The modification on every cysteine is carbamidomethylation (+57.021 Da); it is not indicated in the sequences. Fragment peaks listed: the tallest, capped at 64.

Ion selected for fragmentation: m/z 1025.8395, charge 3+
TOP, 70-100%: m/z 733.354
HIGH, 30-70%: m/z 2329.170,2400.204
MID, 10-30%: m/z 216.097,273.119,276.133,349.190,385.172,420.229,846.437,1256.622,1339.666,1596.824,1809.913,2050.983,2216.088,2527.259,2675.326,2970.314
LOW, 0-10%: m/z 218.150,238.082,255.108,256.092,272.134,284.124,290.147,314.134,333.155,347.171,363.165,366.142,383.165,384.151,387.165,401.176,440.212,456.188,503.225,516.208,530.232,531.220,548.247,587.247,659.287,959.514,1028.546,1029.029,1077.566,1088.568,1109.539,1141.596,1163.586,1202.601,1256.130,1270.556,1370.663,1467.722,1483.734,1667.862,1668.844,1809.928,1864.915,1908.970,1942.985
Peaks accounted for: 218.150 y2 +AK; 349.190 y3 +M; 420.229 y4 +A; 733.354 y7 +PSE; 846.437 y8 +I; 959.514 y9 +I; 1088.568 y10 +E; 1202.601 y11 +N; 1339.666 y12 +H; 1467.722 y13 +Q; 1809.913 y16 +TQL; 1908.970 y17 +V; 2216.088 y19 +CF; 2329.170 y20 +L; 2400.204 y21 +A; 2675.326 y23 +FQ; 273.119 b3 +GQS; 401.176 b4 +Q; 548.247 b5 +F; 2527.259 b22; 1256.130 y22-NH3++; 255.108 b3-H2O; 256.092 b3-NH3; 383.165 b4-H2O; 384.151 b4-NH3; 530.232 b5-H2O; 531.220 b5-NH3; 659.287 b6-NH3; 216.097 internal-QS; 276.133 internal-QF; 314.134 internal-PSE; 347.171 internal-FQA; 363.165 internal-SQF; 385.172 internal-PSEA; 516.208 internal-PSEAM; 587.247 internal-PSEAMA; 1256.622 y22-NH3++ isotope
Peptide call: GQSQFQALCFVTQLQHNEIIPSEAMAK, 99%
Elemental formula: C134H211N37O42S2 | Precursor error: +0.4 ppm | Explained intensity: 76% | Backbone bonds with an ion: 19 of 26 | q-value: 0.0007 | From protein: Out at first protein homolog (OAF, Q86UD1) | Organism: Homo sapiens | Order not fixed by the main ion series: G1-S3, C9-F10, T12-L14, P21-S22, A26-K27

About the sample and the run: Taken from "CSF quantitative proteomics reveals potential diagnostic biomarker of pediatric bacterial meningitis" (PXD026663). The sample was obtained from Homo sapiens. Experimental condition: material: cerebrospinal fluid. Cleaved with trypsin. Measurements were performed with Q Exactive as the instrument. Fragment m/z values are singly charged equivalents where a charge could be assigned, and as recorded otherwise.